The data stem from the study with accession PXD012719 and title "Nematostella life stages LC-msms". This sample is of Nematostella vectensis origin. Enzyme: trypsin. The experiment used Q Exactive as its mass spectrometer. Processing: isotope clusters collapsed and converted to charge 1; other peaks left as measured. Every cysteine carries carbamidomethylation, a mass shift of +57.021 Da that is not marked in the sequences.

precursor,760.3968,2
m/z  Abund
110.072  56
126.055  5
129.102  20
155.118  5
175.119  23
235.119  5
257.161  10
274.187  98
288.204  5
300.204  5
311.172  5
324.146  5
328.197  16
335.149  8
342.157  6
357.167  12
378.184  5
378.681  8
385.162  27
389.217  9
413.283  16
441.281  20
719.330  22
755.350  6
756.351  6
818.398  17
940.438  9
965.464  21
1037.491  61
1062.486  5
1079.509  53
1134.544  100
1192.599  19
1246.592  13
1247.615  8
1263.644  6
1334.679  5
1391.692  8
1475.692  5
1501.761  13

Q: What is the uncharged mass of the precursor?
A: It is 1518.779 Da, since (m/z − 1.00728) × 2 gives that value.

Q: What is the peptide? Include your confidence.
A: KGAAINFVTNDDVR, 0.99

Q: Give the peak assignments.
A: 175.119 (y_1), 274.187 (y_2), 389.217 (y_3), 719.330 (y_6), 818.398 (y_7), 965.464 (y_8), 1079.509 (y_9), 1192.599 (y_10), 1263.644 (y_11), 1334.679 (y_12), 1391.692 (y_13), 257.161 (b_3), 328.197 (b_4), 441.281 (b_5), 1246.592 (b_12), 1062.486 (y_9-NH3), 311.172 (b_4-NH3), 300.204 (a_4), 413.283 (a_5)

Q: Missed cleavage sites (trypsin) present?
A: 1 altogether: after K1.

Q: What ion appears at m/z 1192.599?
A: The signal at m/z 1192.599 is annotated y_10: the last 10 residues (INFVTNDDVR), charge 1+.